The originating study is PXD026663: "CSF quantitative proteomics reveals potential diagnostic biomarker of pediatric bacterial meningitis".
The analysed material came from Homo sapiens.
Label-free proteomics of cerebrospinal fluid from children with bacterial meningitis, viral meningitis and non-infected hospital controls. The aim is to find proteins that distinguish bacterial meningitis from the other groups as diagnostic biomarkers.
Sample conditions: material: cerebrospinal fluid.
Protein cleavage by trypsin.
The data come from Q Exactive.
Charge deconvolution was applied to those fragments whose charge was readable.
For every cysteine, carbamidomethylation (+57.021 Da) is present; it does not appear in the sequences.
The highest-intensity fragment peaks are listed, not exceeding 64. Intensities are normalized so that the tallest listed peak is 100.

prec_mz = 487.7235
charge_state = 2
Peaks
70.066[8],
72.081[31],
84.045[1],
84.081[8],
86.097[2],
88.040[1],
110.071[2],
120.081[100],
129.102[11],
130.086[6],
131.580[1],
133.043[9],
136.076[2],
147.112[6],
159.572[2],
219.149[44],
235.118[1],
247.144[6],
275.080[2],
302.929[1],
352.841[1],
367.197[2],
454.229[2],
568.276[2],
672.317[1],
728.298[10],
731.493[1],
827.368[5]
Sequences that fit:
1. FVCNSGYK, 99%
Calculated mass: 973.4328 Da
Matched intensity: 91%
Bond coverage: 6 of 7
Species: Homo sapiens
Measured neutral mass: 973.432 Da
Order taken from the database: G6-Y7
Identified fragments: 147.11 = y1; 367.20 = y3; 454.23 = y4; 568.28 = y5; 728.30 = y6; 827.37 = y7; 247.14 = b2; 129.10 = y1-18; 130.09 = y1-17; 219.15 = a2; 275.08 = int CN; 72.08 = Imm-V; 84.08 = Imm-K-17; 120.08 = Imm-F; 133.04 = Imm-C(cam); 136.08 = Imm-Y